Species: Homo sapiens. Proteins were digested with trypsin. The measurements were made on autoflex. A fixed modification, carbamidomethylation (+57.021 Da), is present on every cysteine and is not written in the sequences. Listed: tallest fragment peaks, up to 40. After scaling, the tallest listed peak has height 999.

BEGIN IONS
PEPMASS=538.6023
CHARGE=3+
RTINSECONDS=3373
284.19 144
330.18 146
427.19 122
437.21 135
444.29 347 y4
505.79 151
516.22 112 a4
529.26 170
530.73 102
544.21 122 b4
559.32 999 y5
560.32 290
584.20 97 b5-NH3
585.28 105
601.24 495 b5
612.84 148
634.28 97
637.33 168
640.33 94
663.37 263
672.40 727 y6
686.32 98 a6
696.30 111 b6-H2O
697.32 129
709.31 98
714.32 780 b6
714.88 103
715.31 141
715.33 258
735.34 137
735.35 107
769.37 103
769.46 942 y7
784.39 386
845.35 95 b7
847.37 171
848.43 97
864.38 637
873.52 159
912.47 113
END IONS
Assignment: HENYGLMPLN[Deamidated]GVLR (98%)
Modified residues: deamidation on N10; Calculated mass: 1612.8032 Da; Mass error: -11.2 ppm; Explained intensity: 51%; Cleavages seen: 7 of 13; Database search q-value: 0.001; Source protein: Flavin-containing monooxygenase 3 (FMO3, P31513); Protein positions: 266-279; Protein's organism: Homo sapiens; Residues whose order the peaks leave open: H1-Y4, G11-R14